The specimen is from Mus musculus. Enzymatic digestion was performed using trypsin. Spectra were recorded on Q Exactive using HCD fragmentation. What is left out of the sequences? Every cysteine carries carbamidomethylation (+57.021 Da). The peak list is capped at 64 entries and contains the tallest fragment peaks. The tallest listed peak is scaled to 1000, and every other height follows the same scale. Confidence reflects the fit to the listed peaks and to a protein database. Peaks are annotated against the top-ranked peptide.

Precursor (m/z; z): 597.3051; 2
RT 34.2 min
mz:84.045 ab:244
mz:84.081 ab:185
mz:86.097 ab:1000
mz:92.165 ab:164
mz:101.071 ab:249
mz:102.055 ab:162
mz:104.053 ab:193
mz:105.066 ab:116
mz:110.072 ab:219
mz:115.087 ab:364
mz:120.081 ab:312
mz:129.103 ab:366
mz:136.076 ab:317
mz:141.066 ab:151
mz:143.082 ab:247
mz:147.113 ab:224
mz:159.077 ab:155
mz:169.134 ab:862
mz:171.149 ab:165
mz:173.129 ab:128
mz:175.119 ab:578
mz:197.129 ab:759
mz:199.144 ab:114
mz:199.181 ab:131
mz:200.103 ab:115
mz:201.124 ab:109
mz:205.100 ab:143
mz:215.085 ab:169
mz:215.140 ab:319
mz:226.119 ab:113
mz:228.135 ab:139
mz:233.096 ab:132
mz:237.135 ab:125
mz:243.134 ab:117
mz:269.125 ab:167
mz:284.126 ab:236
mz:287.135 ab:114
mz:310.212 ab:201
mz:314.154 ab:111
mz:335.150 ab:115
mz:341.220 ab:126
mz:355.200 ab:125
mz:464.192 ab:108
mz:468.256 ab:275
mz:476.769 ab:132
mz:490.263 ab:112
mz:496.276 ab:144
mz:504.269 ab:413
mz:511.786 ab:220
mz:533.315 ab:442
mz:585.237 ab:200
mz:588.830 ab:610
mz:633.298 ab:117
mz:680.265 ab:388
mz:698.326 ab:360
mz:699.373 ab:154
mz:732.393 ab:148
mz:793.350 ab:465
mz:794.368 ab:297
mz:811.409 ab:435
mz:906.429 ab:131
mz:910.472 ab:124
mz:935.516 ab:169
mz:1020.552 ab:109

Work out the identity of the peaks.
- y(5)+, 585.24
- y(6)+ +L, 698.33
- y(7)+ +L, 811.41
- y(8)+ +V, 910.47
- y(9)++ +P, 504.27
- b(3)+ +ADP, 284.13
- b(5)+ +VL, 496.28
- y(7)-NH3+, 794.37
- a(2)+, 159.08
- int PVL, 310.21
- int LLN, 341.22
- immonium L/I, 86.10
- immonium H, 110.07

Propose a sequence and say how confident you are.
ADPVLLNNHSN
Assignment confidence: 99%

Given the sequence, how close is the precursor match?
Referenced to the computed m/z of 597.2991, the error is +10.0 ppm.

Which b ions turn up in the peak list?
b3 and b5.